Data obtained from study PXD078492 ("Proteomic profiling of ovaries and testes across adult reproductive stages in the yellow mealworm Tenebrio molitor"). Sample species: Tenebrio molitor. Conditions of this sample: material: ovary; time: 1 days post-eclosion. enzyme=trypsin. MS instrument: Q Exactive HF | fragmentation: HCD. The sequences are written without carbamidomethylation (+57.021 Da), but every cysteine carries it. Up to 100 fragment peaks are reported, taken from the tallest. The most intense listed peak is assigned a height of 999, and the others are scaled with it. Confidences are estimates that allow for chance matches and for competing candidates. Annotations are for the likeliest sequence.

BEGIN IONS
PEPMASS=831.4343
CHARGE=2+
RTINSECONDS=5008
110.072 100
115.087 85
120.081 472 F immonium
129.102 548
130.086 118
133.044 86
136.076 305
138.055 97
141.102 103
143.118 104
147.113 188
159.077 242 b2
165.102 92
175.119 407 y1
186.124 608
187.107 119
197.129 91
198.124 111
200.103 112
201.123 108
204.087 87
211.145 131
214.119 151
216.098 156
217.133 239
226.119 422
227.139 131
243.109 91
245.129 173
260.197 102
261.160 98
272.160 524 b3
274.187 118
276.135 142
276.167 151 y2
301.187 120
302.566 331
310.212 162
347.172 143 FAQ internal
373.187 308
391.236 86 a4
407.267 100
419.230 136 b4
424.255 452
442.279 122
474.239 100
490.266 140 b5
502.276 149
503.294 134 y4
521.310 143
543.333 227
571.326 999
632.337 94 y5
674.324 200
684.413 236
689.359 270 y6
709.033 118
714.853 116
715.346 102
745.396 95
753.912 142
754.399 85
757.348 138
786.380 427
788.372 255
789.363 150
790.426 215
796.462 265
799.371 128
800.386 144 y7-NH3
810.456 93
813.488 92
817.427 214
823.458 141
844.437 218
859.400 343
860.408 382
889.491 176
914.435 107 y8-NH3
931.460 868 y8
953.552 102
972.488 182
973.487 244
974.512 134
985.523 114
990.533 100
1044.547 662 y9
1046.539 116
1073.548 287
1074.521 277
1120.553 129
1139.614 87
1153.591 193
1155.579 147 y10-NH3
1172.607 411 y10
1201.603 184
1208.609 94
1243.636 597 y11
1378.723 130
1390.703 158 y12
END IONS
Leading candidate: SALFAQINQGENITR (prob. 0.99)
PTMs: none; Molecular formula: C71H116N22O24; Calculated mass: 1660.8533 Da; Precursor error: +0.5 ppm; Share of listed intensity explained: 28%; Backbone bonds with an ion: 11 of 14; Species: Tenebrio molitor; Neutral mass: 1660.854 Da; Order taken from the database: S1-A2, N8-Q9, N12-I13